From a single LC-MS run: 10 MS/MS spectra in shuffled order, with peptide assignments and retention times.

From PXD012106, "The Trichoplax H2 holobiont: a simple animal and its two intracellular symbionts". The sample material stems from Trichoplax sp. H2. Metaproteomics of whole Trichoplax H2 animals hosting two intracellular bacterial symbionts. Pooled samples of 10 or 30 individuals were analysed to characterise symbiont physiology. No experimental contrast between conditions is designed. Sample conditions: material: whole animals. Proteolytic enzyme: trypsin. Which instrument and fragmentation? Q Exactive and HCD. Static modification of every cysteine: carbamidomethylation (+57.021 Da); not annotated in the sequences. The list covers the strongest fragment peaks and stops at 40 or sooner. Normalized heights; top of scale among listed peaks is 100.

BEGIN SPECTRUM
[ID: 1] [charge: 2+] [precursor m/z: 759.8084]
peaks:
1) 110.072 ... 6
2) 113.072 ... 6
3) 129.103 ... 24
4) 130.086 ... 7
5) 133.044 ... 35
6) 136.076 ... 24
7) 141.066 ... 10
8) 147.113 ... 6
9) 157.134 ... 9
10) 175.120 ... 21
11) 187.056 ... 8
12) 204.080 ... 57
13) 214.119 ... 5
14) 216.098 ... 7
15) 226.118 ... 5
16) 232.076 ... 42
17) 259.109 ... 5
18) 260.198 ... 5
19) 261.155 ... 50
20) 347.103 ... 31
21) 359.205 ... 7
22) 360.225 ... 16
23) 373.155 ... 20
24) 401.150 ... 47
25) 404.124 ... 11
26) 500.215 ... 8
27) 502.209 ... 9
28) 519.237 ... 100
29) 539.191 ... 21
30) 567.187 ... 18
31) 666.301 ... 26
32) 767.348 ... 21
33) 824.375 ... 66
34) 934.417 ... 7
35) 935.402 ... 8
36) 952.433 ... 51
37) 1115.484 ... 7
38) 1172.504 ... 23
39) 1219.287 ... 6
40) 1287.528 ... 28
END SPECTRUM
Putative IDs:
  CADGYQGTFPSCR: 0.99
Annotated peaks: 133.044 a1+, 136.076 imm Y, 175.120 y1+, 204.080 a2+, 232.076 b2+, 347.103 b3+, 404.124 b4+, 502.209 y4-NH3+, 519.237 y4+, 539.191 a5+, 567.187 b5+, 666.301 y5+, 767.348 y6+, 824.375 y7+, 934.417 y8-H2O+, 935.402 y8-NH3+, 952.433 y8+, 1115.484 y9+, 1172.504 y10+, 1287.528 y11+
RT (min): 104.4

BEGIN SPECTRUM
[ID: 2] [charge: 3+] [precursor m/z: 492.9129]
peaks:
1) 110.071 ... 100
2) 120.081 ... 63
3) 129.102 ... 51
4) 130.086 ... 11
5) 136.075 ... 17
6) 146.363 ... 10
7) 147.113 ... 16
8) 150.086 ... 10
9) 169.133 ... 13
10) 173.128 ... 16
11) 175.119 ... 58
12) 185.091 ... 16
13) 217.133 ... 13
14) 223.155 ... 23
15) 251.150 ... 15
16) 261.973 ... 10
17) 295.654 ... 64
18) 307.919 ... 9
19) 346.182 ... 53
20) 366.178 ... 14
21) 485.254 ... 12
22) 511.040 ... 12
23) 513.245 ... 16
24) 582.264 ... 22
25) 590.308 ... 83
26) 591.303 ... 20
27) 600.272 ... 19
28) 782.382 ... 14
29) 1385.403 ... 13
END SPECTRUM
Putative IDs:
  HIDFSLSSPFGGGR: 0.99
Annotated peaks: 110.071 imm H, 120.081 imm F, 175.119 y1+, 185.091 internal SP, 223.155 a2+, 251.150 b2+, 295.654 y6++, 346.182 y4+, 366.178 b3+, 513.245 b4+, 582.264 b5-H2O+, 590.308 y6+, 600.272 b5+, 782.382 b7-H2O+
RT (min): 380.6

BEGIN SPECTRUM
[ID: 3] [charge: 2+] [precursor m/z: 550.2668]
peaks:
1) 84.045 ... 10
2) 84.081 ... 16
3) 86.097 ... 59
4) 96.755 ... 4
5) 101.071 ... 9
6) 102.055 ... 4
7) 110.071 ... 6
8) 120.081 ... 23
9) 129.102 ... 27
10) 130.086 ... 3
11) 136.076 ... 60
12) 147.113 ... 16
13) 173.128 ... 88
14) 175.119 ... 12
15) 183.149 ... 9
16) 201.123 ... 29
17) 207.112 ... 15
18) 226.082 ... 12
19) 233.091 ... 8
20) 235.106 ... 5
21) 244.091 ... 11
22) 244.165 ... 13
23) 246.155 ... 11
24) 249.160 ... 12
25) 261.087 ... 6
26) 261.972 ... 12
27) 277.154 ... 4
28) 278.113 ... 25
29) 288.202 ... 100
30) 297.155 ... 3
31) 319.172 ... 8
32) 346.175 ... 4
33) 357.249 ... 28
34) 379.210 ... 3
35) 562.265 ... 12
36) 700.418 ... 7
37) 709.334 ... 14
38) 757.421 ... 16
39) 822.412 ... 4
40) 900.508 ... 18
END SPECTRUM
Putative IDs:
  YNIFTGCPK: 0.99
Annotated peaks: 84.081 imm K-NH3, 86.097 imm L/I, 120.081 imm F, 129.102 y1-H2O+, 130.086 y1-NH3+, 136.076 imm Y, 147.113 y1+, 244.165 y2+, 261.087 b2-NH3+, 278.113 b2+, 562.265 y5+, 709.334 y6+, 822.412 y7+
RT (min): 132.0

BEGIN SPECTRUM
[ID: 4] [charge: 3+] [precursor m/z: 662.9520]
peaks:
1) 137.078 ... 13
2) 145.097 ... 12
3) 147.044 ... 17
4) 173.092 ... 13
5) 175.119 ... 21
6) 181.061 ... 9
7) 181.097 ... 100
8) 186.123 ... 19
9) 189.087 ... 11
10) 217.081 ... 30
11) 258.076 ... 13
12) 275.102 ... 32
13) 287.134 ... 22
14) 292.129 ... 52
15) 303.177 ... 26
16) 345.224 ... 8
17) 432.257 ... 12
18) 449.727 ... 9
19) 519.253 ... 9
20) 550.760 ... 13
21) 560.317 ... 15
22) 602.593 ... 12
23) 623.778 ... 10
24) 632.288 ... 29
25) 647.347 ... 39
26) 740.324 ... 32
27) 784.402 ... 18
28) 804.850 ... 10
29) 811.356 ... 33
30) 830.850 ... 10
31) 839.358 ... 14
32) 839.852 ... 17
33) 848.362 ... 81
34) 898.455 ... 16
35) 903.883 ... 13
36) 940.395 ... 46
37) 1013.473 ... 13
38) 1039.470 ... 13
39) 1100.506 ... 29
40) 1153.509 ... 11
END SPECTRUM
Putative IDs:
  YQSETDYSDNHSQSGIR: 0.99
Annotated peaks: 175.119 y1+, 189.087 internal SE-CO, 217.081 internal SE, 275.102 b2-NH3+, 292.129 b2+, 345.224 y3+, 432.257 y4+, 449.727 y8++, 550.760 y10++, 560.317 y5+, 623.778 y11-NH3++, 632.288 y11++, 647.347 y6+, 740.324 y13++, 784.402 y7+, 804.850 y14++, 839.358 y15-H2O++, 839.852 y15-NH3++, 848.362 y15++, 898.455 y8+, 903.883 y16-NH3++, 1013.473 y9+, 1100.506 y10+
Probably co-isolated: TANVEYETDQR [z=2] - 173.092 b2+, 287.134 b3+, 303.177 y2+, 519.253 y4+, 811.356 y6+, 940.395 y7+, 1039.470 y8+, 1153.509 y9+
RT (min): 55.6

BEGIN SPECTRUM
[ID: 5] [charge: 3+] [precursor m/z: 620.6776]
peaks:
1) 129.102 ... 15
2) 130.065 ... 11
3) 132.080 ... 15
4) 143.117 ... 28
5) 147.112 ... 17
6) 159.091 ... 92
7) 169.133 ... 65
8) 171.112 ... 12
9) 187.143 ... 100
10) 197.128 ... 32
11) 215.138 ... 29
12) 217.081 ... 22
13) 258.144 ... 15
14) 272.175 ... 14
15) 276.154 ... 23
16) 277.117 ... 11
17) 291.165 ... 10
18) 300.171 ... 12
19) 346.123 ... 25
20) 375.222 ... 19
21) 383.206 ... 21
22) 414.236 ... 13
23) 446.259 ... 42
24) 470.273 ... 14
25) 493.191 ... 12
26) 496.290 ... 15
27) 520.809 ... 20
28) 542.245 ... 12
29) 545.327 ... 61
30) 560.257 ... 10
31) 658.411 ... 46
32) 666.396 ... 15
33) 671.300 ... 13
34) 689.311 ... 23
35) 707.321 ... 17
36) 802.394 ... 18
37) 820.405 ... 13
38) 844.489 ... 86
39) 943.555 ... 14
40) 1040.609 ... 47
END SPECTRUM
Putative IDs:
  TLSEEFLPVWLVAVEK: 0.99
Annotated peaks: 129.102 y1-H2O+, 143.117 internal VA-CO, 147.112 y1+, 159.091 imm W, 171.112 internal VA, 187.143 a2+, 197.128 b2-H2O+, 215.138 b2+, 217.081 internal SE, 258.144 y2-H2O+, 272.175 internal WL-CO, 276.154 y2+, 277.117 internal EF, 300.171 internal WL, 346.123 internal SEE, 375.222 y3+, 383.206 internal PVW, 414.236 y7-NH3++, 446.259 y4+, 470.273 internal WLVA, 493.191 internal SEEF, 496.290 internal LPVW, 520.809 y9++, 542.245 b5-H2O+, 545.327 y5+, 560.257 b5+, 658.411 y6+, 666.396 internal PVWLVA, 689.311 b6-H2O+, 707.321 b6+, 802.394 b7-H2O+, 820.405 b7+, 844.489 y7+, 943.555 y8+, 1040.609 y9+
RT (min): 418.3

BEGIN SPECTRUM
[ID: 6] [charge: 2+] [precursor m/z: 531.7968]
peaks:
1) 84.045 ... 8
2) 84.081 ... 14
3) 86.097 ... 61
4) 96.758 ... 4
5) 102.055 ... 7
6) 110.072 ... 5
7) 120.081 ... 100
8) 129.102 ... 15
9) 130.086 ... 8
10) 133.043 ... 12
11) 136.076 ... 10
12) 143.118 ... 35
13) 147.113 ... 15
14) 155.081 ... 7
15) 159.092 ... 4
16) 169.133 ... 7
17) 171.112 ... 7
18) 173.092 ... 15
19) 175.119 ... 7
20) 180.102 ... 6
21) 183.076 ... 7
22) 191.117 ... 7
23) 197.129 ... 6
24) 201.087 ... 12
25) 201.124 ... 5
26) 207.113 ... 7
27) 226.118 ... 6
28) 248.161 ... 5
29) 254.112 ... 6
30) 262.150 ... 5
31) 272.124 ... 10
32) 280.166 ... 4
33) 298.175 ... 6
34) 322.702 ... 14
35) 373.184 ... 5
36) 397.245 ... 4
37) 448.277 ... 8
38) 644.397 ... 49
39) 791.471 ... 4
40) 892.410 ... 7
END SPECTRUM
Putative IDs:
  EAAFPVTVTK: 0.99
Annotated peaks: 84.045 imm E-H2O, 84.081 imm K-NH3, 102.055 a1+, 120.081 imm F, 129.102 y1-H2O+, 130.086 y1-NH3+, 147.113 y1+, 169.133 internal PV-CO, 173.092 a2+, 183.076 b2-H2O+, 197.129 internal PV, 201.087 b2+, 201.124 internal VT, 248.161 y2+, 254.112 b3-H2O+, 272.124 b3+, 280.166 internal PVT-H2O, 298.175 internal PVT, 322.702 y6++, 397.245 internal PVTV, 448.277 y4+, 644.397 y6+, 791.471 y7+
RT (min): 139.8

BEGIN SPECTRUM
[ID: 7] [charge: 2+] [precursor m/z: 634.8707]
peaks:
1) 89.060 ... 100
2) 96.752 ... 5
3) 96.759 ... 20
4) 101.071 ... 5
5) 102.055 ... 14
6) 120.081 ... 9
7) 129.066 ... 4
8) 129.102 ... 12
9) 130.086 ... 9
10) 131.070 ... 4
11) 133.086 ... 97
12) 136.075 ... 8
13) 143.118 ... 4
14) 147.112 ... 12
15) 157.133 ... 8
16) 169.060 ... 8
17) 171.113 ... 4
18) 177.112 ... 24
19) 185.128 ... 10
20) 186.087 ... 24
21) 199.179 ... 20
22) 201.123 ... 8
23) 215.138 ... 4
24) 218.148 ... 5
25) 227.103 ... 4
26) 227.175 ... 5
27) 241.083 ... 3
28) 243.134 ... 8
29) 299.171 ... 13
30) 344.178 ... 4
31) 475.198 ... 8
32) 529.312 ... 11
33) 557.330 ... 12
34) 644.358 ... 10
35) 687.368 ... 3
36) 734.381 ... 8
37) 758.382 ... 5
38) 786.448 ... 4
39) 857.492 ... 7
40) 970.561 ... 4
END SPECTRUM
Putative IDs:
  GQLIAVSAPWVK: 0.99
Annotated peaks: 101.071 imm Q, 129.102 y1-H2O+, 130.086 y1-NH3+, 147.112 y1+, 169.060 b2-NH3+, 186.087 b2+, 299.171 b3+, 529.312 y4+, 786.448 y7+, 857.492 y8+, 970.561 y9+
Probably co-isolated: TCNVLVALEEQSPEIAK [z=3] - 218.148 y2+, 475.198 b4+, 557.330 y5+, 644.358 y6+, 758.382 b7+
RT (min): 286.0

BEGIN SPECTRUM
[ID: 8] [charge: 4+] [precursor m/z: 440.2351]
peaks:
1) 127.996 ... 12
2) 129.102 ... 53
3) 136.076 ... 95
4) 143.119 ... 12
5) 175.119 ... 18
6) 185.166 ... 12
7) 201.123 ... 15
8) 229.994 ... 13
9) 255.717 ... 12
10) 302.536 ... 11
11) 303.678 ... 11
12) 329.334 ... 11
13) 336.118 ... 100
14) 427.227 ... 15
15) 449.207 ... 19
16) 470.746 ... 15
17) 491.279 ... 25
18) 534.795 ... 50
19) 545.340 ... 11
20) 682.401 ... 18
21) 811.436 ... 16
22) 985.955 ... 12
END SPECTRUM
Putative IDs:
  YGDLQISAVEHELRK: 0.99
Annotated peaks: 129.102 y1-H2O+, 136.076 imm Y, 201.123 internal IS, 336.118 b3+, 449.207 b4+, 491.279 y8++, 534.795 y9++, 545.340 y4+, 682.401 y5+, 811.436 y6+
RT (min): 372.1

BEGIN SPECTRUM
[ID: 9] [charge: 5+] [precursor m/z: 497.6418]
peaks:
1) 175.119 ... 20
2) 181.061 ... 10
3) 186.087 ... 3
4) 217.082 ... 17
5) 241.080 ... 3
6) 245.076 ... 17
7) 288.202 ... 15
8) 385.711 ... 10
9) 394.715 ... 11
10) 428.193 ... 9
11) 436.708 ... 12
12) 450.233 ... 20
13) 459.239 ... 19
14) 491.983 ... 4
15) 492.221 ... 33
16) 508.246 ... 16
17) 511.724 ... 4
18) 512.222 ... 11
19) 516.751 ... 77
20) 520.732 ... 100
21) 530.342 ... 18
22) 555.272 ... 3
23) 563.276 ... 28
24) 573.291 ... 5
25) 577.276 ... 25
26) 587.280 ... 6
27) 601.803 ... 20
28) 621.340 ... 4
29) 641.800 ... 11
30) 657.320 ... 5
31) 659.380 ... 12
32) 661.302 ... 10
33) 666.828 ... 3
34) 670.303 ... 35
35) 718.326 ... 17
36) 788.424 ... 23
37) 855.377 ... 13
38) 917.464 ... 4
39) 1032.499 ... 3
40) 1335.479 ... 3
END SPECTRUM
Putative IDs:
  TRAEEMHQGLEGIDEEENKLR: 0.99
Annotated peaks: 175.119 y1+, 186.087 internal QG, 217.082 internal DE-CO, 245.076 internal DE, 288.202 y2+, 385.711 y6-H2O++, 394.715 y6++, 428.193 b7++, 450.233 y7-H2O++, 459.239 y7++, 492.221 b8++, 508.246 y8-NH3++, 511.724 b9-H2O++, 512.222 b9-NH3++, 516.751 y8++, 520.732 b9++, 530.342 y4+, 573.291 y9++, 577.276 b10++, 587.280 b5+, 601.803 y10++, 641.800 b11++, 657.320 y11-H2O++, 659.380 y5+, 661.302 b12-H2O++, 670.303 b12++, 718.326 b6+, 788.424 y6+, 855.377 b7+, 917.464 y7+, 1032.499 y8+
RT (min): 369.0

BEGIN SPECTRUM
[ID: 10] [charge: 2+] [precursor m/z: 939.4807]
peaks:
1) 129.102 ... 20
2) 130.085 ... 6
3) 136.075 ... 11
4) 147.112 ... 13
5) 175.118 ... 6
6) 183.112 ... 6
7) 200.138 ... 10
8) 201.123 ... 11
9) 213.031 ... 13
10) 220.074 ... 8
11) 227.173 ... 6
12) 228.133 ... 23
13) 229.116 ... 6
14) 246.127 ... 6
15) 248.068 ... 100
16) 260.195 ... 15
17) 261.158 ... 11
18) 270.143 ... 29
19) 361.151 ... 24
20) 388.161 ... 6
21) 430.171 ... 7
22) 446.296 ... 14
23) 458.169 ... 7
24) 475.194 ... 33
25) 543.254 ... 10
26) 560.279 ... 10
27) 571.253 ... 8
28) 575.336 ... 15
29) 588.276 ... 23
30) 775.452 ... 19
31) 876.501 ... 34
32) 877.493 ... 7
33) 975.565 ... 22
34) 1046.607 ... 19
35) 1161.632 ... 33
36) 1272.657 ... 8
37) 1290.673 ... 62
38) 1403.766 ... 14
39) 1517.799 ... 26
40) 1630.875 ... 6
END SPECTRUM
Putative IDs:
  SCINIEDAVTSIESVLK: 0.99
Annotated peaks: 129.102 y1-H2O+, 130.085 y1-NH3+, 147.112 y1+, 183.112 internal VT-H2O, 200.138 internal IN-CO, 201.123 internal VT, 220.074 a2+, 228.133 internal IN, 248.068 b2+, 260.195 y2+, 361.151 b3+, 388.161 internal CIN, 446.296 y4+, 458.169 b4-NH3+, 475.194 b4+, 560.279 a5+, 571.253 b5-NH3+, 575.336 y5+, 588.276 b5+, 775.452 y7+, 876.501 y8+, 975.565 y9+, 1046.607 y10+, 1161.632 y11+, 1272.657 y12-H2O+, 1290.673 y12+, 1403.766 y13+, 1517.799 y14+, 1630.875 y15+
RT (min): 414.3